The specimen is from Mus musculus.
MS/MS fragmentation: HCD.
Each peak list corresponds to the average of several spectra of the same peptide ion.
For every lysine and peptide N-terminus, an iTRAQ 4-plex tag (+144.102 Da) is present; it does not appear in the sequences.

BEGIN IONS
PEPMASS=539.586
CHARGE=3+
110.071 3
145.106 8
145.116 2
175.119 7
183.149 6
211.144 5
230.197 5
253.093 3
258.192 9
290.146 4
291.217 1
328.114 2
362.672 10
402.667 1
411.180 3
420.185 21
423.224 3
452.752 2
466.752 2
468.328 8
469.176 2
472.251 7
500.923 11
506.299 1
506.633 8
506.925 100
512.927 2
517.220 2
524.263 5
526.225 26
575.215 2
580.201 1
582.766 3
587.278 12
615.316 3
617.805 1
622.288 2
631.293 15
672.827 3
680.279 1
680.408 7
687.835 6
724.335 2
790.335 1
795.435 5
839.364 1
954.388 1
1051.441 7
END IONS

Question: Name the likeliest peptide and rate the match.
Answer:
- LPLPDDHDLS[Phospho]DR [99%]

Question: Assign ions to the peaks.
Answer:
H immonium 110.071
whole tag 145.106
y1 175.119
int. PL-CO 183.149
int. PL 211.144
a1 230.197
int. DH 253.093
b1 258.192
y2 290.146
int. PDD 328.114
y6-H3PO4++ 362.672
y7-H3PO4++ 420.185
int. PLPD 423.224
b7++ 466.752
b3 468.328
y7++ 469.176
y4-H3PO4 472.251
p-H3PO4+++ 506.925
b8++ 524.263
y9-H3PO4++ 526.225
y9++ 575.215
int. PDDHD 580.201
y10-H3PO4++ 582.766
y5-H3PO4 587.278
b10-H3PO4++ 615.316
y11-H3PO4++ 631.293
b11-H3PO4++ 672.827
y11++ 680.279
b5 680.408
y6-H3PO4 724.335
b6 795.435
y7-H3PO4 839.364
y8-H3PO4 954.388
y9-H3PO4 1051.441

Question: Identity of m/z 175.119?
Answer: m/z 175.119: y1, the last residue (R), charge 1+.

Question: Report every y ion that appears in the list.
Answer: y1, y2, y7, y9 and y11.